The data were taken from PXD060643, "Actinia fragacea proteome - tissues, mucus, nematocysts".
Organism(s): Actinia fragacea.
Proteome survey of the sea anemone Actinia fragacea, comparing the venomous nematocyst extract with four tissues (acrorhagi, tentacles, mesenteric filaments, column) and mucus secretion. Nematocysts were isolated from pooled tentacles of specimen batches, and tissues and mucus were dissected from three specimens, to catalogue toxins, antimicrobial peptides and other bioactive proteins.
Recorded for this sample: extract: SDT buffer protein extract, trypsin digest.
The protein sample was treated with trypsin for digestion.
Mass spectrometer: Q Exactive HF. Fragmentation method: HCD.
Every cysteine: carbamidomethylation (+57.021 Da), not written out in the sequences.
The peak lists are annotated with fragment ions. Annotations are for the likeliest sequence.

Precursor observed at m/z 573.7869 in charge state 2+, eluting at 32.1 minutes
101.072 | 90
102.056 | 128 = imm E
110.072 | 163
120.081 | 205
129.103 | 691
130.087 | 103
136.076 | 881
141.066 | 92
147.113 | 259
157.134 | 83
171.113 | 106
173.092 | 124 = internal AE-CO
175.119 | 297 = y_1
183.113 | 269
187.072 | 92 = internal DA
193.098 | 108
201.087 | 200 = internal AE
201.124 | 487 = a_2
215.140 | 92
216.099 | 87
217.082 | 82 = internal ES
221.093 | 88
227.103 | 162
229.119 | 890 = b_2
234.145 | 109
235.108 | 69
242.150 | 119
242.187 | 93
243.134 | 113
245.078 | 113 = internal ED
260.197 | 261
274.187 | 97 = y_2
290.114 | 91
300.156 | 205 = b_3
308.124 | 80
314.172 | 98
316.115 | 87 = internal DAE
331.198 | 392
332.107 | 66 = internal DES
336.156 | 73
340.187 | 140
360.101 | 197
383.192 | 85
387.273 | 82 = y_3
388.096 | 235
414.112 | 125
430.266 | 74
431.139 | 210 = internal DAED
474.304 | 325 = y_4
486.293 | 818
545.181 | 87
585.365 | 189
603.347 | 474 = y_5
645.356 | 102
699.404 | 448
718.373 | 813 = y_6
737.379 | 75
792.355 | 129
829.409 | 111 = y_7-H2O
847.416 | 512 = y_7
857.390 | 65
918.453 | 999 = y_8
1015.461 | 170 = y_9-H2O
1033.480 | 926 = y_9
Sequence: LDAEDESLVR
Confidence: firm
Mods: none; Molecular formula: C47H79N13O20; Calculated monoisotopic mass: 1145.5564 Da; Precursor mass error: +2.5 ppm; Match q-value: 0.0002; Measured neutral mass: 1145.559 Da; Order taken from the database: none